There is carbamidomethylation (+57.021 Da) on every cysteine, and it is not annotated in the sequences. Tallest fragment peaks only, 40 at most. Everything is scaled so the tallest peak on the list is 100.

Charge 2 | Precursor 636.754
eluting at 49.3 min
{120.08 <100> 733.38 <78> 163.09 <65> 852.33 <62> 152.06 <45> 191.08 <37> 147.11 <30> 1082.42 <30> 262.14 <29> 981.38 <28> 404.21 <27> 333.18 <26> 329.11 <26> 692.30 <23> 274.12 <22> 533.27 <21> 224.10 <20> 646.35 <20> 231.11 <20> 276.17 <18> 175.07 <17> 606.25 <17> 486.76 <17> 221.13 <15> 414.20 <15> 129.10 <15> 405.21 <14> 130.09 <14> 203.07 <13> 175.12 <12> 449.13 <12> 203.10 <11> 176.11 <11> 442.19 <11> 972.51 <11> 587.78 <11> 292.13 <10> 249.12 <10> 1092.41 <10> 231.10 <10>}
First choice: (carb)-FTECCQAADK (confidence 0.99)
PTMs: carbamylation on the N-terminus
Matched intensity: 56%
Bonds covered: 8 of 9
Species: Homo sapiens
Observed mass: 1271.493 Da
What each peak is: imm. F 120.08 | y1-H2O 129.10 | y1-NH3 130.09 | y1 147.11 | a1 163.09 | b1 191.08 | int. TE-CO 203.10 | int. TE 231.10 | y2 262.14 | b2-H2O 274.12 | b2 292.13 | y3 333.18 | y4 404.21 | int. CCQ 449.13 | y6 692.30 | y7 852.33 | y8 981.38 | y9 1082.42

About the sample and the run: organism=Homo sapiens. Sample conditions: method: Q Exactive. Fragmentation technique: HCD.